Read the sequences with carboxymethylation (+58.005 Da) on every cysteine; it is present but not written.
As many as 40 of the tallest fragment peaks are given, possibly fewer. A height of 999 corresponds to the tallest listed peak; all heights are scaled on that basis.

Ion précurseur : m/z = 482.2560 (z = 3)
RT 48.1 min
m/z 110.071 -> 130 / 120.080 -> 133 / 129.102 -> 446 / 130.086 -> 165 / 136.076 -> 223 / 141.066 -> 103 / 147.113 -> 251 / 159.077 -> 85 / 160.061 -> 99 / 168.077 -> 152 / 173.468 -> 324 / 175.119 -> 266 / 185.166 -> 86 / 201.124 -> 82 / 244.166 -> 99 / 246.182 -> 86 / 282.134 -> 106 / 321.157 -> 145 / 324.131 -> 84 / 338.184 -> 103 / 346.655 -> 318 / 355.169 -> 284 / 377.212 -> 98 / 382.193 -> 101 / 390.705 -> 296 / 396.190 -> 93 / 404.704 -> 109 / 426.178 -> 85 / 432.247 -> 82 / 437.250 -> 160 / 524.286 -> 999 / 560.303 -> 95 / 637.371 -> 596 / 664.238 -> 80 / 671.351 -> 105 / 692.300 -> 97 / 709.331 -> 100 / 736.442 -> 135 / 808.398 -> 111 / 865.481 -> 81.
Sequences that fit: no confident match

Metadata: Sample: Homo sapiens. Sample conditions: material: immortalized podocytes, streptavidin pulldown; treatment: BioID bait Rac1; genotype: nucleotide-free mutant. The peptides come from proteins digested with trypsin. Spectra from Orbitrap Fusion.